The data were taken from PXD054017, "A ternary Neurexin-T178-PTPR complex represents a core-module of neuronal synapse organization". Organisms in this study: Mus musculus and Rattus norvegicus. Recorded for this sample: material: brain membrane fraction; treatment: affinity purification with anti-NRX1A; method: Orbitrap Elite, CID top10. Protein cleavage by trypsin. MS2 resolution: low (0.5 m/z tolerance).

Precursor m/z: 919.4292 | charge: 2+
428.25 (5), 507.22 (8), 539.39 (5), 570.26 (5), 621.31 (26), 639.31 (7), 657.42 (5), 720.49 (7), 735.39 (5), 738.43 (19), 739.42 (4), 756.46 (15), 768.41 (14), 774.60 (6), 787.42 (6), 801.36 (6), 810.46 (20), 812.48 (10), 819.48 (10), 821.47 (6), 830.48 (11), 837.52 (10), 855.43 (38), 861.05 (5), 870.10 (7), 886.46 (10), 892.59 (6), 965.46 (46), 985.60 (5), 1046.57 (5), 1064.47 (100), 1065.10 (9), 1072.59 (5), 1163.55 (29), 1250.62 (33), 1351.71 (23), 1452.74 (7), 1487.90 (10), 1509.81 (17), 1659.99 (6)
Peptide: VTQGTTSVVQS(-18.01)FNRGDC(+57.02)
Match confidence: 80%
Measured neutral mass: 1836.844 Da
Assigned peaks:
428.25 5 n/a
507.22 8 y_4
539.39 5 n/a
570.26 5 b_6-H2O
621.31 26 y_5
639.31 7 n/a
657.42 5 b_7-H2O
720.49 7 n/a
735.39 5 n/a
738.43 19 n/a
739.42 4 n/a
756.46 15 b_8-H2O
768.41 14 y_6
774.60 6 b_8
787.42 6 n/a
801.36 6 n/a
810.46 20 y_15-H2O 2+
812.48 10 n/a
819.48 10 y_15 2+ or y_7-H2O
821.47 6 n/a
830.48 11 b_16 2+
837.52 10 y_7
855.43 38 b_9-H2O
861.05 5 y_16-H2O 2+
870.10 7 y_16 2+
886.46 10 n/a
892.59 6 n/a
965.46 46 y_8
985.60 5 n/a
1046.57 5 y_9-H2O
1064.47 100 y_9
1065.10 9 n/a
1072.59 5 n/a
1163.55 29 y_10
1250.62 33 y_11
1351.71 23 y_12
1452.74 7 y_13
1487.90 10 b_14
1509.81 17 y_14
1659.99 6 b_16